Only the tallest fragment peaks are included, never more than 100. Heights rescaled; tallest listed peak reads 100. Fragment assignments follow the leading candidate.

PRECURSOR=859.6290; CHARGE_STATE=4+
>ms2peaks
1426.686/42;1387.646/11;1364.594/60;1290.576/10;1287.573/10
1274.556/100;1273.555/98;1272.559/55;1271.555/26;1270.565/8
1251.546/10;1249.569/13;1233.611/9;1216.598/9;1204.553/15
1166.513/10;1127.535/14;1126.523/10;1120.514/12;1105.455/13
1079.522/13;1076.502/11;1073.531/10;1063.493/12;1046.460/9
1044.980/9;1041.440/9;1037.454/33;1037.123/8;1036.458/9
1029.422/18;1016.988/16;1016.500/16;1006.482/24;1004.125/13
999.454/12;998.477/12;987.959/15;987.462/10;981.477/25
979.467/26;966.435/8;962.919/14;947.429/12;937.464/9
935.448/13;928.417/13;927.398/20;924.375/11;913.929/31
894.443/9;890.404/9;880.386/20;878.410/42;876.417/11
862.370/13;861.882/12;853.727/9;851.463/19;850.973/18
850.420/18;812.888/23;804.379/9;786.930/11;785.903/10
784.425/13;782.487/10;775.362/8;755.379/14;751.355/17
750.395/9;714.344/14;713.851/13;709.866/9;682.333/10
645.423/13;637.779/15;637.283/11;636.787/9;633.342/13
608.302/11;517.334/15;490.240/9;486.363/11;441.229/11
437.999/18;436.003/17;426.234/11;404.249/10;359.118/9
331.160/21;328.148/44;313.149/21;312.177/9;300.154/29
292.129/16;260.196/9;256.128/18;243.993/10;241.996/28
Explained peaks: 404.25 [y_3 +KEK] | 517.33 [y_4 +L] | 645.42 [y_5 +K] | 782.49 [y_6 +H] | 682.33 [y_11(2+)] | 804.38 [y_13(2+) +ED] | 861.88 [y_14(2+) +D] | 927.40 [y_15(2+) +M] | 962.92 [y_16(2+) +A] | 1036.46 [y_17(2+) +F] | 328.15 [b_3 +[Acetyl]-ADV] | 441.23 [b_4 +L] | 935.45 [b_8] | 1006.48 [b_9 +A] | 1063.49 [b_10 +G] | 1120.51 [b_11 +G] | 1249.57 [b_12 +E] | 1364.59 [b_13 +D] | 633.34 [y_11-H3PO4(2+)] | 755.38 [y_13-H3PO4(2+)] | 812.89 [y_14-H3PO4(2+)] | 878.41 [y_15-H3PO4(2+)] | 913.93 [y_16-H3PO4(2+)] | 987.46 [y_17-H3PO4(2+)] | 1044.98 [y_18-H3PO4(2+)] | 1166.51 [y_21-H3PO4(2+)] | 300.15 [a_3] | 359.12 [internal GGED] | 862.37 [y_14(2+) isotope] | 987.96 [y_17-H3PO4(2+) isotope]
ID: [Acetyl]-ADVLDLHEAGGEDFAMDEDGDES[Phospho]IHKLKEK (0.99)
Mods: acetylation on the N-terminus and phosphorylation on S23
Molecular formula: C142H220N37O58PS
Cleavages seen: 17 of 29
Protein's organism: Mus musculus
Residues the ladder does not order: A1-V3, D5-E8, E18-D19, G20-I24, K28-K30

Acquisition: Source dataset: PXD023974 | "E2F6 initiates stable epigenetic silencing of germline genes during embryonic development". The analysed material came from Mus musculus. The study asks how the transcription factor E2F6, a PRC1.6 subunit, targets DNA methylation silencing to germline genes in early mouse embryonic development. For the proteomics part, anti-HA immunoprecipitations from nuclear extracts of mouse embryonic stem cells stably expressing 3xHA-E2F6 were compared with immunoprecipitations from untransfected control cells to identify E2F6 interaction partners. Sample conditions: strain: E14TG2a embryonic stem cells; material: nuclear extract; genotype: 3xHA-E2F6 expressing; treatment: anti-HA immunoprecipitation. Mass spectrometer used: Q Exactive Plus.